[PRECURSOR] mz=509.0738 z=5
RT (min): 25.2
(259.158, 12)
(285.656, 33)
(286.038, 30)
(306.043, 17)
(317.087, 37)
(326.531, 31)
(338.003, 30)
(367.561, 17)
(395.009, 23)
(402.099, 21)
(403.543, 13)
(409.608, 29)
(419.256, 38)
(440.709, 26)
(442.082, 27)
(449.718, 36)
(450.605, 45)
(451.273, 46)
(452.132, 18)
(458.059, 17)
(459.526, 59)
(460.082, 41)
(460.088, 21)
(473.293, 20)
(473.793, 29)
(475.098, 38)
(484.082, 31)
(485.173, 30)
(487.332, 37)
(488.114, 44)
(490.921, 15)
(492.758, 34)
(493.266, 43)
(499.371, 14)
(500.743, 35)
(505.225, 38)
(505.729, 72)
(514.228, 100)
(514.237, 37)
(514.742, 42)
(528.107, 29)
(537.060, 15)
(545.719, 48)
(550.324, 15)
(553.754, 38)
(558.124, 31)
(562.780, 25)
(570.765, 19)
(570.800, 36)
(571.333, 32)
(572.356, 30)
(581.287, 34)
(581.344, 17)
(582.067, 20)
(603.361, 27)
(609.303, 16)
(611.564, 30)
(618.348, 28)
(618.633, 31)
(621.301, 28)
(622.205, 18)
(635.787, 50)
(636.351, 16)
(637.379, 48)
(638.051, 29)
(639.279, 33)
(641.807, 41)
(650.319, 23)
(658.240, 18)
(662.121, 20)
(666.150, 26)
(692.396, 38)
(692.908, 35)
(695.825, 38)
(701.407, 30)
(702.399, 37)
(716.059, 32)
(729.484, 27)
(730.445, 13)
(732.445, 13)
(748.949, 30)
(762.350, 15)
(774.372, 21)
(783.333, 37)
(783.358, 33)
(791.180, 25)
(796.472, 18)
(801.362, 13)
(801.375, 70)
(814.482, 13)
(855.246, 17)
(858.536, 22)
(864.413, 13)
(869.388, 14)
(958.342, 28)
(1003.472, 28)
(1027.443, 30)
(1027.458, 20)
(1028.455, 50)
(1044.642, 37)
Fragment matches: 487.332 -> y4 | 730.445 -> y6 | 858.536 -> y7 | 473.293 -> y8^2 | 1044.642 -> y9 | 572.356 -> y10^2 | 701.407 -> y12^2 | 801.362 -> b6 | 449.718 -> b7^2 | 1027.458 -> b8 | 514.237 -> b8^2 | 570.765 -> b9^2 | 692.396 -> y12-18^2 | 748.949 -> y13-18^2 | 783.358 -> b6-18 | 440.709 -> b7-18^2 | 505.225 -> b8-18^2 | 505.729 -> b8-17^2 | 514.742 -> b8^2+i
Best match: EHRSQYPEIEEVVSKKDNKLL - 99%
Modified residues: none; Elemental formula: C111H181N31O37; Error: +3.6 ppm; Share of listed intensity explained: 20%; Protein: NADH dehydrogenase [ubiquinone] 1 alpha subcomplex assembly factor 4 (Ndufaf4, Q9D1H6); Order taken from the database: E1-Y6, K16-D17, N18-L21

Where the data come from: Sample source (organism): Mus musculus. Sample details: material: liver; extract: endogenous peptide extract. Undigested sample; no protease applied. Run on timsTOF HT.